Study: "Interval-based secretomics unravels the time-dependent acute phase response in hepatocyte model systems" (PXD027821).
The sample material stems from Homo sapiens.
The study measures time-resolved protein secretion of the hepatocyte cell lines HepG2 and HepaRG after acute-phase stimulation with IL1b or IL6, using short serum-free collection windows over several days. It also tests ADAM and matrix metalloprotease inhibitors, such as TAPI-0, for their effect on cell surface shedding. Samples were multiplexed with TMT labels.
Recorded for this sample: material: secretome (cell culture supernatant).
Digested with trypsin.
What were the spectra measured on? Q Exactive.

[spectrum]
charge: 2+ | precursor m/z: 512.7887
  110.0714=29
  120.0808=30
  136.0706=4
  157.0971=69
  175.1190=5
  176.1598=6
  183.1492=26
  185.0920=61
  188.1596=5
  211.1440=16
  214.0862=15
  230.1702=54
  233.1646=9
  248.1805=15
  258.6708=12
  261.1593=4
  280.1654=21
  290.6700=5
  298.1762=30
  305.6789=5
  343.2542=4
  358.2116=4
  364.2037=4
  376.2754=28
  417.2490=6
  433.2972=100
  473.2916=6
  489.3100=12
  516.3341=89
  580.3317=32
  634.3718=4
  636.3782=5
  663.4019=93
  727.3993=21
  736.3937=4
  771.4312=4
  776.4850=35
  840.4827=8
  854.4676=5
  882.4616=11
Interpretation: SPLFM[Oxidation]GK[TMT6plex] (confidence 0.99)
Elemental formula: C44[13C]4H78N9[15N]O12S
Calculated mass: 1023.5626 Da
Mass error: +0.2 ppm
Intensity explained: 82%
Bonds covered: 5 of 6
Protein: Alpha-1-antitrypsin (SERPINA1, P01009)
Location: 405-411
Protein's organism: Homo sapiens
Neutral mass: 1023.563 Da
Residues whose order the peaks leave open: S1-P2
Identified fragments:
120.0808  imm F
157.0971  a_2
183.1492  internal PL-CO
185.0920  b_2
211.1440  internal PL
230.1702  intact tag
233.1646  internal LF-CO
261.1593  internal LF
280.1654  b_3-H2O
298.1762  b_3
358.2116  internal PLF
364.2037  y_4++
376.2754  y_1
433.2972  y_2
516.3341  y_3-CH4SO
580.3317  y_3
663.4019  y_4-CH4SO
727.3993  y_4
776.4850  y_5-CH4SO
840.4827  y_5